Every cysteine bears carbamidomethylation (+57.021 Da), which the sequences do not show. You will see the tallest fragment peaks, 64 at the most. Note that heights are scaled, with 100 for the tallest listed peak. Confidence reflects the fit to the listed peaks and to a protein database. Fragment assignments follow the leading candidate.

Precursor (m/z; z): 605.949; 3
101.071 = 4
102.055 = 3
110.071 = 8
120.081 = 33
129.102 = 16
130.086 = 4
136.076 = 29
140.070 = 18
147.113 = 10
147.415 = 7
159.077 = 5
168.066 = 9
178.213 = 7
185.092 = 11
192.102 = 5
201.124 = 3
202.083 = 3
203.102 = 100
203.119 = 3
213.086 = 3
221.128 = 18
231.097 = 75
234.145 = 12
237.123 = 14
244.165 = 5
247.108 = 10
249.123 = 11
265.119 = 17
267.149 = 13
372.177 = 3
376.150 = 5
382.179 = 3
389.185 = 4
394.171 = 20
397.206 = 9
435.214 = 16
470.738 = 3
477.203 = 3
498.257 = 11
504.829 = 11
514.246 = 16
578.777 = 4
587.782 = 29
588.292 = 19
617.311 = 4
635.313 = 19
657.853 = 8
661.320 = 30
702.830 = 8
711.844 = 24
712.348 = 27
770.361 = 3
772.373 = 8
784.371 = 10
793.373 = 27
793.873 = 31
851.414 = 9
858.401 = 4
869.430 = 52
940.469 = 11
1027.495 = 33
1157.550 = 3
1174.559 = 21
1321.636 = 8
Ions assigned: y1 147.113; y2 234.145; y3 397.206; y4 498.257; y5 635.313; y6 772.373; y7 869.430; y7(2+) 435.214; y8 940.469; y8(2+) 470.738; y9 1027.495; y9(2+) 514.246; y10 1174.559; y10(2+) 587.782; y11 1321.636; y11(2+) 661.320; y12(2+) 711.844; y13(2+) 793.373; b2 231.097; y1-H2O 129.102; y1-NH3 130.086; y5-H2O 617.311; y7-H2O 851.414; y10-NH3 1157.550; y10-H2O(2+) 578.777; y12-H2O(2+) 702.830; y13-H2O(2+) 784.371; b2-H2O 213.086; b3-H2O 376.150; b4-H2O 477.203; a2 203.102; int. SA 159.077; int. TF-CO 221.128; int. YT-CO 237.123; int. YT-H2O 247.108; int. TF 249.123; int. YT 265.119; int. PHH 372.177; int. FFS 382.179; immonium E 102.055; immonium H 110.071; immonium F 120.081; immonium Y 136.076; y10(2+)+i 588.292; y12(2+)+i 712.348; y13(2+)+i 793.873
Proposed peptide: TEYTFFSAPHHTYSK
Confidence in the match: 99%
PTMs: none | Calculated mass: 1814.8264 Da | Matched intensity: 85% | Bond coverage: 13 of 14 | Precursor neutral mass: 1814.825 Da | Termini: one end was not made by the enzyme | Order taken from the database: T1-E2

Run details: Experimental condition: run type: standard; material: synthetic tryptic peptide pool. Spectra were acquired by HCD fragmentation; the instrument was Orbitrap Fusion ETD. These are synthetic peptides, not a digest.